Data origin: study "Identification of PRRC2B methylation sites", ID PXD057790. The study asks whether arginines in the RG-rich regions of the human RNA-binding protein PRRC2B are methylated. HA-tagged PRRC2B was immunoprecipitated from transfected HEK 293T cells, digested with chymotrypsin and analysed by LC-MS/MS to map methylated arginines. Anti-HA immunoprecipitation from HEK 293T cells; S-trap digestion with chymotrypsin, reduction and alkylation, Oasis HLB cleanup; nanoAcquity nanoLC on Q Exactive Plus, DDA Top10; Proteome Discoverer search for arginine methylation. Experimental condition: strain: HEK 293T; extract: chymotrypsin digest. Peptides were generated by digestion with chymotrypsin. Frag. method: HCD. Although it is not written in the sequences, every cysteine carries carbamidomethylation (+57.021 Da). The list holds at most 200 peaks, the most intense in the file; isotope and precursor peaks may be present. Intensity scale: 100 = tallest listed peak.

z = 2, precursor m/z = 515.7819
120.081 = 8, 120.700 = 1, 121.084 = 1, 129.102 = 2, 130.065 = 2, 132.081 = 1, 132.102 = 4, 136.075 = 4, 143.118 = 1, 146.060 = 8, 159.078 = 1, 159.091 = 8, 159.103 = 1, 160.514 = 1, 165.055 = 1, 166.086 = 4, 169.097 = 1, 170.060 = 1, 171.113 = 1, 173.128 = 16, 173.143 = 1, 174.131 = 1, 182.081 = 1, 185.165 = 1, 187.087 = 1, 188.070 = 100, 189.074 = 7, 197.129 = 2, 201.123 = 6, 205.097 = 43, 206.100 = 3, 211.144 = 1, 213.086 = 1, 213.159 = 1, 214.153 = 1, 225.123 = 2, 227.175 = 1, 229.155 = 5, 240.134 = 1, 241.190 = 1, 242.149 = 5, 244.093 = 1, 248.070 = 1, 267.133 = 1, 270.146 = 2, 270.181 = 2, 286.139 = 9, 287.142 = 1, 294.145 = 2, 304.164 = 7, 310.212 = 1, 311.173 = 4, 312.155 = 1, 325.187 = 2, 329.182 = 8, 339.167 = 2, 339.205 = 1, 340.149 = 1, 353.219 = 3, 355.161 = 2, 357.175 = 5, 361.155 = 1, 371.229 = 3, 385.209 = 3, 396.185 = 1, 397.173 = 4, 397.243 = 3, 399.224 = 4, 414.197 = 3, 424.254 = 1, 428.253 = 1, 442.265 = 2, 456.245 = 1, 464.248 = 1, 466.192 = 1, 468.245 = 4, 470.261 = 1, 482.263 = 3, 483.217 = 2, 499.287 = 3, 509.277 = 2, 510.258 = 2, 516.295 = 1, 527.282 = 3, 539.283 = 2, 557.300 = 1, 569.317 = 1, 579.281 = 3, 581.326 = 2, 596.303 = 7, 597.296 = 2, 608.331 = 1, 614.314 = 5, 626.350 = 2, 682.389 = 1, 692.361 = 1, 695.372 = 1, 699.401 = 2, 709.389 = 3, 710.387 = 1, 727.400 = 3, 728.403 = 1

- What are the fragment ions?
  y1 205.097, y2 304.164, b2 201.123, b3 329.182, b4 442.265, b6 614.314, b7 727.400, y1-H2O 187.087, b3-H2O 311.173, b3-NH3 312.155, b4-H2O 424.254, b5-H2O 539.283, b6-H2O 596.303, b7-H2O 709.389, a2 173.128, a7 699.401, internal GLV 270.181, internal LDG 286.139, internal QLD 357.175, internal DGLV 385.209, internal LDGL 399.224, internal QLDG 414.197, internal IQLD 470.261, imm W 159.091, a2 M+1 174.131, y1 M+1 206.100, internal LDG M+1 287.142, b7-H2O M+1 710.387, b7 M+1 728.403

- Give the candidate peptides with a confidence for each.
  SIQLDGLVW, probability 0.99

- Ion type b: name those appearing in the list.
  b2, b3, b4, b6 and b7.

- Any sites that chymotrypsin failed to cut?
  2, namely after L4 and L7.

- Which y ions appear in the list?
  y1 and y2.

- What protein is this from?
  Elongation factor 1-delta (EEF1D, P29692), residues 220 to 228.